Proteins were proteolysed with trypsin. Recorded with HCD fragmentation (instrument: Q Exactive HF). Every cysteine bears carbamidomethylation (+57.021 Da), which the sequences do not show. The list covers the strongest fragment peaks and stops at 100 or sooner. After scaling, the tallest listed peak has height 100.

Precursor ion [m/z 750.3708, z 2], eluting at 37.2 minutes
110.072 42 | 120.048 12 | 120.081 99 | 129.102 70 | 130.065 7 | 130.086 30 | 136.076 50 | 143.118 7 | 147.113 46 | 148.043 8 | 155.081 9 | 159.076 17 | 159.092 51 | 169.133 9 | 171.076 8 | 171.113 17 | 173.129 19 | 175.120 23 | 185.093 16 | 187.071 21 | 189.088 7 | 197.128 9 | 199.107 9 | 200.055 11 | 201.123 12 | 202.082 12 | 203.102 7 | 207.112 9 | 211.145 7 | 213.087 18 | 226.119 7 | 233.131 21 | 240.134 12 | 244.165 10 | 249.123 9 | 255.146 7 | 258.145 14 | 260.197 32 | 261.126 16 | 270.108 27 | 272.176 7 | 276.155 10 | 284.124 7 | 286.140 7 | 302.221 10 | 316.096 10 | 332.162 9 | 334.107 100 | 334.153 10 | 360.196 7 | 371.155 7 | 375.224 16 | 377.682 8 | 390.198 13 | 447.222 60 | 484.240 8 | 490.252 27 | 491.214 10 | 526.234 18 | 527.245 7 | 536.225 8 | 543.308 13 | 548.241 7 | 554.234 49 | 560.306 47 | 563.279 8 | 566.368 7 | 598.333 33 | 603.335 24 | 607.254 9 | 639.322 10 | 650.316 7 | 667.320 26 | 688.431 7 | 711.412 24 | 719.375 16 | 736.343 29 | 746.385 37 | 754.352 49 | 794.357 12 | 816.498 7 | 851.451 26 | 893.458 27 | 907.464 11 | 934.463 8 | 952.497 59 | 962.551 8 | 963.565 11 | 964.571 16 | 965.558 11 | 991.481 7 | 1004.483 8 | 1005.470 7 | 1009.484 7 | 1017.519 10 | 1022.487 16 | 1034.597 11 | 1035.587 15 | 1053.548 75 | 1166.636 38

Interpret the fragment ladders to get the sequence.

The neutral mass is 1498.727 Da for the 2+ precursor at m/z 750.3708.

We read the y series from the C-terminus, starting from water plus a proton (19.018):
y1 147.113: +128.095 = K
y2 260.197: +113.084 = L/I
y3 375.224: +115.027 = D
y4 490.252: +115.028 = D
y5 603.335: +113.083 = L/I
y7 851.451: +248.116 = a gap, perhaps F + T
y8 952.497: +101.046 = T
y9 1053.548: +101.051 = T
y10 1166.636: +113.088 = L/I
Taking the last y ion from MH+ leaves 333.10 = a gap, perhaps M(+15.99) + W

Take a proton (1.007) as the start and read the b series from the N-terminus:
b ion 187.071: +186.064 = a gap, perhaps W, or A + D, or E + G
b ion 334.107: +147.036 = M(+15.99)
b ion 548.241: +214.134 = a gap, perhaps L/I + T

Putting the steps together: {186.064}M[+15.9949]LTT{248.116}LDDLK. This is not a full sequence. Leu and Ile weigh the same, so both are written L.

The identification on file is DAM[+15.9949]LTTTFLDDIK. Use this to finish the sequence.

- DA: calculated 186.064, observed 186.064
- TF: calculated 248.116, observed 248.116
Whole peptide: calculated 1498.723 Da, measured 1498.727.

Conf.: 0.99
Fragment ions:
ion	m/z
immonium F	120.081
y1-H2O	129.102
y1-NH3	130.086
y1	147.113
a2	159.076
b2	187.071
y2	260.197
b3-CH4SO	270.108
b3-H2O	316.096
internal AM[+15.9949]L	332.162
b3	334.107
y3	375.224
b5-CH4SO	484.240
y4	490.252
internal FLDD	491.214
b5	548.241
y5	603.335
y7	851.451
y8	952.497
y9	1053.548
y10	1166.636